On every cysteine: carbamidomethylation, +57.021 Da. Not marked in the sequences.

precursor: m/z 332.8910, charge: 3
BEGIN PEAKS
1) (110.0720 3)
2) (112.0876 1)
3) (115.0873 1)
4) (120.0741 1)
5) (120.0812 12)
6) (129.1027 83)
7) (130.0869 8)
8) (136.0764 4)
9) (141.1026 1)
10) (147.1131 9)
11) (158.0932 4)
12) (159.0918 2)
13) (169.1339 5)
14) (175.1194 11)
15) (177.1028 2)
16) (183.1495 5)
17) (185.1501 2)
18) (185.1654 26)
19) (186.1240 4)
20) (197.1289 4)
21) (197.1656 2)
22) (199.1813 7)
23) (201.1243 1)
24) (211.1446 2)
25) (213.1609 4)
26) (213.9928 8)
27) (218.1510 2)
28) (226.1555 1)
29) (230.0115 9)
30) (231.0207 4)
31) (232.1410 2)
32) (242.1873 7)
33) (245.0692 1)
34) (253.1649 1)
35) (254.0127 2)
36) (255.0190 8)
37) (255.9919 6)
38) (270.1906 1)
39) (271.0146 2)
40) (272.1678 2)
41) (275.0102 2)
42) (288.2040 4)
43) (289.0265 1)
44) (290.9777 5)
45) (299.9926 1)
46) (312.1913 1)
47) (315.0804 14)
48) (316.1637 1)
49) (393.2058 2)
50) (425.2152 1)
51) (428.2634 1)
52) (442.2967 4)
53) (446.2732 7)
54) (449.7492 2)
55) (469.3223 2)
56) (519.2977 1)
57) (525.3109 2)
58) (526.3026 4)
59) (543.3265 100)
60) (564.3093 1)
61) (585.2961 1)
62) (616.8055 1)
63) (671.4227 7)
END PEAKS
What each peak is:
175.1194	y1
232.1410	y2
446.2732	y4
543.3265	y5
272.1678	y5 2+
671.4227	y6
213.1609	b2
158.0932	y1-NH3
316.1637	y3-NH3
428.2634	y4-H2O
525.3109	y5-H2O
526.3026	y5-NH3
185.1654	a2
312.1913	int(PLT)
112.0876	imm. R-NH3
Assignment: VLLKPLTGR, 99%
Mods: none
Molecular formula: C46H85N13O11
Theoretical neutral mass: 995.6492 Da
Share of listed intensity explained: 41%
Taxon: Homo sapiens
Precursor neutral mass: 995.651 Da

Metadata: Species: Homo sapiens. Digest: trypsin. MS2 fragmentation method: HCD.